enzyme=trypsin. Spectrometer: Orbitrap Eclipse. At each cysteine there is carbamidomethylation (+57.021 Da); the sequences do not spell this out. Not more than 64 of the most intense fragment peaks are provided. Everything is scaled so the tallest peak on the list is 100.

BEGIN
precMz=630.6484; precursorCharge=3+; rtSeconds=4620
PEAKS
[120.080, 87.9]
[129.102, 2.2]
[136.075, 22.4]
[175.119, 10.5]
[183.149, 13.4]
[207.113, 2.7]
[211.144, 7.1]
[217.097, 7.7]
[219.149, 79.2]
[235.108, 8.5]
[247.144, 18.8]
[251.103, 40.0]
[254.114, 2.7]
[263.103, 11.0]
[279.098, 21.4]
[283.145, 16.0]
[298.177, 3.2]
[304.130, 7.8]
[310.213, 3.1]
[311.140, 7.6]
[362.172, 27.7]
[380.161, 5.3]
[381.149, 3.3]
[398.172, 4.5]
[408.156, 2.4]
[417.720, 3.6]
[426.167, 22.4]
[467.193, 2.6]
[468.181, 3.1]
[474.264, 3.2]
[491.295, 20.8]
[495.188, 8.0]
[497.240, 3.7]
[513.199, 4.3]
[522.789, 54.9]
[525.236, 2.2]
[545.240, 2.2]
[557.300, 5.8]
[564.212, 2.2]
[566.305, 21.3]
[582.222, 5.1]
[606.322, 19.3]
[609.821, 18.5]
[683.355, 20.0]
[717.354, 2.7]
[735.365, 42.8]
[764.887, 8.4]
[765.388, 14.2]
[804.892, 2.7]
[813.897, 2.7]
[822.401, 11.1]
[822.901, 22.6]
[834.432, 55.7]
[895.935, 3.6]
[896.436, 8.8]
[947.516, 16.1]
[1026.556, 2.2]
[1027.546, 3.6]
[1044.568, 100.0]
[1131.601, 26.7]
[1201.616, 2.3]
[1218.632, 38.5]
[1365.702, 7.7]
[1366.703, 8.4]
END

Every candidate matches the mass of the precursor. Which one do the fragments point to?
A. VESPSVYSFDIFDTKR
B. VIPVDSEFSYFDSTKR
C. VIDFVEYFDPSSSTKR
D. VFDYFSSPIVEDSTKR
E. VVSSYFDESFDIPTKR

D fits best. b and y ions matched in the spectrum: 2 for A, 5 for B, 3 for C, 22 for D and 2 for E.

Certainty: confident, 99%
Interpreted peaks: 120.080 is imm. F; 136.075 is imm. Y; 175.119 is y1; 183.149 is internal PI-CO; 207.113 is internal FS-CO; 211.144 is internal PI; 217.097 is internal FS-H2O; 219.149 is a2; 235.108 is internal FS; 247.144 is b2; 251.103 is internal DY-CO; 263.103 is internal FD; 279.098 is internal DY; 283.145 is internal YF-CO; 298.177 is internal SPI; 310.213 is internal PIV; 311.140 is internal YF; 362.172 is b3; 380.161 is internal YFS-H2O; 398.172 is internal YFS; 417.720 is y7 2+; 426.167 is internal FDY; 474.264 is y8 2+; 491.295 is y4; 497.240 is a4; 513.199 is internal DYFS; 522.789 is y9 2+; 525.236 is b4; 557.300 is y10-H2O 2+; 566.305 is y10 2+; 606.322 is y5; 609.821 is y11 2+; 683.355 is y12 2+; 717.354 is y6-H2O; 735.365 is y6; 764.887 is y13 2+; 765.388 is y13 2+ isotope; 822.401 is y14 2+; 834.432 is y7; 895.935 is y15 2+; 947.516 is y8; 1026.556 is y9-H2O; 1027.546 is y9-NH3; 1044.568 is y9; 1131.601 is y10; 1201.616 is y11-NH3; 1218.632 is y11; 1365.702 is y12; 1366.703 is y12 isotope